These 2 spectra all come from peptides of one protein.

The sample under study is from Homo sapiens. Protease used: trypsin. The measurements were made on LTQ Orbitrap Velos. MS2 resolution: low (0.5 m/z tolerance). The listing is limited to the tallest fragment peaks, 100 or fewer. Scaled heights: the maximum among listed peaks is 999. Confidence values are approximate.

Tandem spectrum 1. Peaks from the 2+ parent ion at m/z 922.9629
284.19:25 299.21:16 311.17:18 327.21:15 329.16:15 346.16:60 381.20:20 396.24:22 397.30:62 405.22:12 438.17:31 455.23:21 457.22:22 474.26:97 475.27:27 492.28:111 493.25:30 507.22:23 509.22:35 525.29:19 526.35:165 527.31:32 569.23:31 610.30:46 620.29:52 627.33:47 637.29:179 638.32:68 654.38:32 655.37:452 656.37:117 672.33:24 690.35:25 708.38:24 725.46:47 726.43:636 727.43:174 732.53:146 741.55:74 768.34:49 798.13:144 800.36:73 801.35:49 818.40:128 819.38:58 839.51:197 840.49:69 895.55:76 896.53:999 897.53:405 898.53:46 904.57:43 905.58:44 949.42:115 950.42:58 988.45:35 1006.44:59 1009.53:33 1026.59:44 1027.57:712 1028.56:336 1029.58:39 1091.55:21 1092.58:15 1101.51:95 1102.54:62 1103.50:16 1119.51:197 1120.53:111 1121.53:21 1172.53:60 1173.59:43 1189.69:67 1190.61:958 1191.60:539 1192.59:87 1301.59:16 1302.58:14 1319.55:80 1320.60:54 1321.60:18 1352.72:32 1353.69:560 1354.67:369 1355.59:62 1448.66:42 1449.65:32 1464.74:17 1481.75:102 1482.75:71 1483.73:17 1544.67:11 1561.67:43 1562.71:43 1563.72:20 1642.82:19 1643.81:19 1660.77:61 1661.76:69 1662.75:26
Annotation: 284.19 [y2+], 346.16 [b3-H2O+], 397.30 [y3+], 474.26 [b4-H2O+], 492.28 [b4+], 493.25 [b4+ isotope], 509.22 [y4-NH3+], 526.35 [y4+], 527.31 [y4+ isotope], 627.33 [a5+], 637.29 [b5-H2O+], 655.37 [y5+ or b5+], 708.38 [y6-H2O+], 726.43 [y6+], 727.43 [y6+ isotope], 732.53 [y12-H2O++], 741.55 [y12++], 798.13 [y13++], 800.36 [b6-H2O+], 818.40 [b6+], 819.38 [b6+ isotope], 839.51 [y7+], 840.49 [y7+ isotope], 896.53 [y8+], 897.53 [y8+ isotope], 949.42 [b7+], 950.42 [b7+ isotope], 988.45 [b8-H2O+], 1006.44 [b8+], 1009.53 [y9-H2O+], 1027.57 [y9+], 1028.56 [y9+ isotope], 1091.55 [a9+], 1101.51 [b9-H2O+], 1119.51 [b9+], 1120.53 [b9+ isotope], 1190.61 [y10+], 1191.60 [y10+ isotope], 1301.59 [b11-H2O+], 1319.55 [b11+], 1320.60 [b11+ isotope], 1353.69 [y11+], 1354.67 [y11+ isotope], 1448.66 [b12+], 1449.65 [b12+ isotope], 1464.74 [y12-NH3+], 1481.75 [y12+], 1482.75 [y12+ isotope], 1544.67 [b13-NH3+], 1561.67 [b13+], 1562.71 [b13+ isotope], 1642.82 [b14-H2O+], 1660.77 [b14+], 1661.76 [b14+ isotope]
Best match: YSLQYYMGLAEELVR[+10.0083]
Chance of being right: 0.99

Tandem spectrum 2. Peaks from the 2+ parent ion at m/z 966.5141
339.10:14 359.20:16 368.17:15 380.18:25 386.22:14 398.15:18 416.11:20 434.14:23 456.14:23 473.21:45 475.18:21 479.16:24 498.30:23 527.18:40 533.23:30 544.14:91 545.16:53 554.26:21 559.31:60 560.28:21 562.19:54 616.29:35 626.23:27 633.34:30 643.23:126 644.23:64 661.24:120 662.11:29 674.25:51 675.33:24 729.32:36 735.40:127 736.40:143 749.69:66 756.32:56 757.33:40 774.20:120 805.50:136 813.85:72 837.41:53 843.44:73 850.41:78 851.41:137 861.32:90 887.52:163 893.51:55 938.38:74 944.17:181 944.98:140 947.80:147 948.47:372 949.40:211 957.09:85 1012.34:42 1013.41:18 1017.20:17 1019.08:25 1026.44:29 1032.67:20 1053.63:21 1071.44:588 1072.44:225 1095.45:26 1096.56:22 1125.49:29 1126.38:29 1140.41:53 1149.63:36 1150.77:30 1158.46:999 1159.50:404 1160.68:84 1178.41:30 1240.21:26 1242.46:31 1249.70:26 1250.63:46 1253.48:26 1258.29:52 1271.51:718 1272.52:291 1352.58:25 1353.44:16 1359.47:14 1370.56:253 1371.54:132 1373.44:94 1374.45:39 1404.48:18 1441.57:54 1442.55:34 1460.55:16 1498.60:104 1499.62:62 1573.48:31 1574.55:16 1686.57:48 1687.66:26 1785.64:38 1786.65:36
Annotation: 416.11 [b4-H2O+], 434.14 [b4+], 544.14 [b6-H2O+], 559.31 [y5+], 560.28 [y5+ isotope], 562.19 [b6+], 643.23 [b7-H2O+], 661.24 [b7+], 662.11 [b7+ isotope], 674.25 [y6+], 675.33 [y6+ isotope], 756.32 [b8-H2O+], 774.20 [b8+], 813.85 [y15++], 837.41 [y7+], 861.32 [b9+], 887.52 [y16++], 1071.44 [y9+], 1072.44 [y9+ isotope], 1095.45 [b11+], 1096.56 [b11+ isotope], 1140.41 [y10-H2O+], 1158.46 [y10+], 1159.50 [y10+ isotope], 1253.48 [y11-H2O+], 1271.51 [y11+], 1272.52 [y11+ isotope], 1352.58 [y12-H2O+], 1353.44 [y12-H2O+ isotope], 1370.56 [y12+], 1371.54 [y12+ isotope], 1373.44 [b13+], 1374.45 [b13+ isotope], 1441.57 [y13+], 1460.55 [b14+], 1498.60 [y14+], 1499.62 [y14+ isotope], 1573.48 [b15+], 1574.55 [b15+ isotope], 1686.57 [b16+], 1687.66 [b16+ isotope], 1785.64 [b17+], 1786.65 [b17+ isotope]
Best match: SAFQGAVISPHYDSLLVK
Chance of being right: 0.99

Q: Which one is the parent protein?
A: Pyruvate carboxylase, mitochondrial (PC, P11498).

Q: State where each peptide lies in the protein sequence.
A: SAFQGAVISPHYDSLLVK (411-428), YSLQYYMGLAEELVR (718-732).

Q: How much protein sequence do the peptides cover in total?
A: They cover 3% of the protein, 33 of its 1178 residues.